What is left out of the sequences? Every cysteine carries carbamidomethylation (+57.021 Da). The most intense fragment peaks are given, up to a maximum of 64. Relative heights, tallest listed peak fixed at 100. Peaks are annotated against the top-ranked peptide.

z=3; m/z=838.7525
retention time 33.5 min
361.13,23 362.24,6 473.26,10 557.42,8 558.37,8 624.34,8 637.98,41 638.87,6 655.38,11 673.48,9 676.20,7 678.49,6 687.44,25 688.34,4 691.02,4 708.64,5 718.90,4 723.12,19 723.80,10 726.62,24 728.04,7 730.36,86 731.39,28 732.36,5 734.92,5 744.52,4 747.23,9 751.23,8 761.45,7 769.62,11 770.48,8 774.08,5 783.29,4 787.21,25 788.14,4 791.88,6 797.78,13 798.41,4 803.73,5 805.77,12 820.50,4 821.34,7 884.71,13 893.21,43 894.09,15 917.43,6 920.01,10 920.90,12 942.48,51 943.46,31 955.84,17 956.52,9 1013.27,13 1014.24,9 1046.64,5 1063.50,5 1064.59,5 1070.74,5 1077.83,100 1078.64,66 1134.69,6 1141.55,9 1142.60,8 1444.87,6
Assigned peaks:
361.13  y4
676.20  y7 +ADE
747.23  y8 +A
1063.50  y12
1134.69  y13 +A
473.26  b5
557.42  b12++
655.38  b14++ +PV
691.02  b15++ +A
726.62  b16++ +A
805.77  b18++ +SA
884.71  b20++ +AS
920.01  b21++ +A
955.84  b22++ +A
1013.27  b23++ +D
1077.83  b24++ +E
751.23  b25+++ +P
624.34  b7-NH3
956.52  a11
362.24  y4 iso1
Peptide candidates:
* SRSAAPASGKAEPVAASAASAADEPSAS 0.90
Modified residues: none | Calculated monoisotopic mass: 2513.1994 Da | Measured neutral mass: 2513.236 Da

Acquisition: The sample: organism: Azotobacter chroococcum; strain: NCIMB 8003; material: cells. Protein digestion was performed with trypsin. Fragmentation by CID; spectra measured on Orbitrap Fusion. MS2 resolution: low (0.5 m/z tolerance).